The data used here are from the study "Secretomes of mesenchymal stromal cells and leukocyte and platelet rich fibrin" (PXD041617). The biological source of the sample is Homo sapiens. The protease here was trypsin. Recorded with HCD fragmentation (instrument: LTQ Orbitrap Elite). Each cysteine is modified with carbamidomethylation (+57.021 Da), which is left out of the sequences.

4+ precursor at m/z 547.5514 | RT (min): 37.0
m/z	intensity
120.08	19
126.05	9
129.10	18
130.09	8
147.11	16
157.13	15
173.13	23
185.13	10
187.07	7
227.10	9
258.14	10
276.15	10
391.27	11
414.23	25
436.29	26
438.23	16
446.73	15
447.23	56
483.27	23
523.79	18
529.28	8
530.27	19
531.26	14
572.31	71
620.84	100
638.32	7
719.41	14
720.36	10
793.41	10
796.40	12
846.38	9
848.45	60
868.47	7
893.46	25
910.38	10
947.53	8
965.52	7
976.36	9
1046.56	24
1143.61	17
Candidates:
  KPPLPEGEVPPPRPPPPEEK (confidence 0.90)
Modified residues: none
Calculated mass: 2186.1736 Da
Intensity explained: 57%
Bond coverage: 9 of 19
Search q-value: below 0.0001
From protein: Vinculin (VCL, P18206)
Location: 862-881
Species: Homo sapiens
Cleavage: one end was not made by the enzyme
Stretches of unproven order: K1-L4, P5-G7, P12-R13, P14-E18
Assigned peaks: y1-18 (129.10), y1-17 (130.09), y1 (147.11), int(EG) (187.07), int(PE) (227.10), y2-18 (258.14), y2 (276.15), y11^3 (414.23), b4 (436.29), y9^2 (523.79), y10^2 (572.31), y11^2 (620.84), b7 (719.41), y7 (793.41), b8 (848.45), b9 (947.53), y9 (1046.56), y10 (1143.61)